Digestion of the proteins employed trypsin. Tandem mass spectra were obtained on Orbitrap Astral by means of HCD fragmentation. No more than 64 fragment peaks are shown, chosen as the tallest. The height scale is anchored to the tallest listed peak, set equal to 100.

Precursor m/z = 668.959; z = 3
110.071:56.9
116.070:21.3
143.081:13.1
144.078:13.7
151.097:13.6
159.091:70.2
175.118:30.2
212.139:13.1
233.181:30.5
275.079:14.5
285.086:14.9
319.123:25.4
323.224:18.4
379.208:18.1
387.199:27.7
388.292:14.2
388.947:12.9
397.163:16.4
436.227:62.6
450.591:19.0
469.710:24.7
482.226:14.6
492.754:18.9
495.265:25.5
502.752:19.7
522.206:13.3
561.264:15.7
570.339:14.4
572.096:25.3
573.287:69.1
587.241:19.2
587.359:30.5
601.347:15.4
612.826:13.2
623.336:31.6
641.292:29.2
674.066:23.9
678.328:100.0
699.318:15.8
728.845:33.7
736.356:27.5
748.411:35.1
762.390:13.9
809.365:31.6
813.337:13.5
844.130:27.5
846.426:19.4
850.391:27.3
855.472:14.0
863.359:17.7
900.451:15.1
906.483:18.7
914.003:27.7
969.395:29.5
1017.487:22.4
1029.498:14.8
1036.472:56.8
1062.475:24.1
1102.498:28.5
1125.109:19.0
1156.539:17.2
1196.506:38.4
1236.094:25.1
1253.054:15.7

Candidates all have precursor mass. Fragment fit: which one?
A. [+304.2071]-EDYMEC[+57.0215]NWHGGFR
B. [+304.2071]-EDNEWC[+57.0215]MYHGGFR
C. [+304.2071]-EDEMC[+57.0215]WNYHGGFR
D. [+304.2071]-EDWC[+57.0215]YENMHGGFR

C: [+304.2071]-EDEMC[+57.0215]WNYHGGFR. Matched b and y ion counts: 4 for A, 5 for B, 11 for C and 4 for D.

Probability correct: 0.99
Labelled peaks: 175.118 y1+ +R | 379.208 y3+ +GF | 436.227 y4+ +G | 573.287 y5+ +H | 736.356 y6+ +Y | 850.391 y7+ +N | 1036.472 y8+ +W | 1196.506 y9+ +C[+57.0215] | 678.328 b3+ +[+304.2071]-EDE | 809.365 b4+ +M | 969.395 b5+ +C[+57.0215] | 110.071 imm(H) | 159.091 imm(W)